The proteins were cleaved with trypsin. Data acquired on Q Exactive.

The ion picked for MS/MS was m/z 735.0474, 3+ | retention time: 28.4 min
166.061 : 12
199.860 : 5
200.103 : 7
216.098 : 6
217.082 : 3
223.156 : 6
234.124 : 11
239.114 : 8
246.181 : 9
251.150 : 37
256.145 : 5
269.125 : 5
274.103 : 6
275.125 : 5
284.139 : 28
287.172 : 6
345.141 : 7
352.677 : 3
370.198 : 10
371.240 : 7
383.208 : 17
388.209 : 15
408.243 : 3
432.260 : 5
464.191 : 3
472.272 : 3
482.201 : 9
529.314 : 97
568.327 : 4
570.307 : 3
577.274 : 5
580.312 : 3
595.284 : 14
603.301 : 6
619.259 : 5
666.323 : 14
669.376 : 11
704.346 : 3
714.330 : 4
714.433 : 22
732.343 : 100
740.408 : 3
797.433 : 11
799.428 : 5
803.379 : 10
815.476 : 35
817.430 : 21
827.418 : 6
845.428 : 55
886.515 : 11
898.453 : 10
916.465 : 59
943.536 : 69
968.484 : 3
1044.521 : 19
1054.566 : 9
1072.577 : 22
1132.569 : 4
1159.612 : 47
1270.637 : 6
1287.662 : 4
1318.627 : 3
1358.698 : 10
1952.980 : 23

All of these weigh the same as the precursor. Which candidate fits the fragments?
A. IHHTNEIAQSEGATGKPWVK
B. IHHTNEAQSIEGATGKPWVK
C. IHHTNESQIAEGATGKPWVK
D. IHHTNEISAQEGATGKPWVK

Choice A, IHHTNEIAQSEGATGKPWVK. b and y ions matched in the spectrum: 22 for A, 16 for B, 15 for C and 17 for D.

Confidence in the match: 99%
Assignments: 200.10 (int. AQ), 216.10 (int. TN), 217.08 (int. SE), 223.16 (a2), 239.11 (int. HT), 246.18 (y2), 251.15 (b2), 256.15 (int. PW-CO), 274.10 (int. SEG), 275.13 (int. HH), 284.14 (int. PW), 287.17 (int. TGK), 345.14 (int. TNE), 370.20 (b3-H2O), 383.21 (int. PWV), 388.21 (b3), 408.24 (y7++), 432.26 (y3), 472.27 (y9++), 482.20 (int. HTNE), 529.31 (y4), 580.31 (y11++), 603.30 (b5), 704.35 (a6), 714.33 (b6-H2O), 714.43 (y6), 732.34 (b6), 815.48 (y7), 817.43 (a7), 827.42 (b7-H2O), 845.43 (b7), 886.52 (y8), 898.45 (b8-H2O), 916.47 (b8), 943.54 (y9), 968.48 (y18-NH3++), 1044.52 (b9), 1054.57 (y10-H2O), 1072.58 (y10), 1159.61 (y11), 1270.64 (y12-NH3), 1287.66 (y12), 1358.70 (y13), 1952.98 (y18)